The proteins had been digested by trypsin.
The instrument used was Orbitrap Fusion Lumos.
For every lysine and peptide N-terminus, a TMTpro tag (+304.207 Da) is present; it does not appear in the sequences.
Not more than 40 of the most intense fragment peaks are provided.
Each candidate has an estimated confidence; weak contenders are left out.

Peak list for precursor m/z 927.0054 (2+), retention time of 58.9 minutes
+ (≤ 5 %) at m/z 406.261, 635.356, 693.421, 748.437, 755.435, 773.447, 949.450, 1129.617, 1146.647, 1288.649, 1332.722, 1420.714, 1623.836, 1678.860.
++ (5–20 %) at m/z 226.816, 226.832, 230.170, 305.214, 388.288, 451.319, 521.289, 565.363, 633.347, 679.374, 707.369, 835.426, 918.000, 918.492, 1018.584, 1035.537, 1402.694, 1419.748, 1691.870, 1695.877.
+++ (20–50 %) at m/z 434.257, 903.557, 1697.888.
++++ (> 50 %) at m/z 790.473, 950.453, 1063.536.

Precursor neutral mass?
Using (m/z − 1.00728) × 2, the mass is 1851.996 Da.

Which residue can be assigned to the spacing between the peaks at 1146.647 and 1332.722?
Difference 186.075, in line with tryptophan (W) (residue mass 186.079).

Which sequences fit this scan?
1. ESWQDLPQNK, 99%

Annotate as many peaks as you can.
mz,ion
305.214,whole tag
406.261,a1
434.257,b1
451.319,y1
521.289,b2
565.363,y2
679.374,a3
693.421,y3
707.369,b3
773.447,y4-NH3
790.473,y4
835.426,b4
903.557,y5
918.000,parent-H2O^2+
918.492,parent-NH3^2+
950.453,b5
1018.584,y6
1035.537,a6
1063.536,b6
1129.617,y7-NH3
1146.647,y7
1288.649,b8
1332.722,y8
1402.694,b9
1419.748,y9

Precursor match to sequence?
Calc. m/z 927.0061, error -0.7 ppm.

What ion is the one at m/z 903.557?
The ion at m/z 903.557 is y5, corresponding to the last 5 residues (LPQNK), charge 1+.

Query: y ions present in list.
y1, y2, y3, y4, y5, y6, y7, y8 and y9.